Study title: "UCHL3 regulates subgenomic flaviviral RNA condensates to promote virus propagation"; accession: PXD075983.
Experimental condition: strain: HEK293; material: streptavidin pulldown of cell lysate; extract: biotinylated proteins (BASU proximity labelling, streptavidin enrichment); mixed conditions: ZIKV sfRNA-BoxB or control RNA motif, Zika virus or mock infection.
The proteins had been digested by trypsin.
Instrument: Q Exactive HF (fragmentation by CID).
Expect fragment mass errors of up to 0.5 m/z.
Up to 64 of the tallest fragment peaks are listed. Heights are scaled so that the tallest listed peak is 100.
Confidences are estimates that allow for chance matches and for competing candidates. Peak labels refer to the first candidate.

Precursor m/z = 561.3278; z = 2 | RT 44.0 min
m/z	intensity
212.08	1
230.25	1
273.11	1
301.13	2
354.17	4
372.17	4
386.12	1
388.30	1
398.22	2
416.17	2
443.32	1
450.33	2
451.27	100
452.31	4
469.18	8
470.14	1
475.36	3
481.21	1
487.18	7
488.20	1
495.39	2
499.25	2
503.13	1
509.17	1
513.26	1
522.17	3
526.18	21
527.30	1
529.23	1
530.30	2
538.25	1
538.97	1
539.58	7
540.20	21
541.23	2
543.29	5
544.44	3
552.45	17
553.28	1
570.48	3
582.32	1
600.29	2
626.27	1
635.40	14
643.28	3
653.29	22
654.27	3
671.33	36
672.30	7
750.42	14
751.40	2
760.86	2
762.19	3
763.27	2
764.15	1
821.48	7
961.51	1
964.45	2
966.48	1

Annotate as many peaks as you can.
451.27 y1
635.40 y3
821.48 y5
301.13 b4
487.18 b6
671.33 b8
469.18 b6-H2O
653.29 b8-H2O
643.28 a8
552.45 precursor-H2O 2+
452.31 y1 M+1
470.14 b6-H2O M+1
488.20 b6 M+1
654.27 b8-H2O M+1
672.30 b8 M+1

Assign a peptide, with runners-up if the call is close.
{"TGAAEGLAK[TMTpro]": 0.95}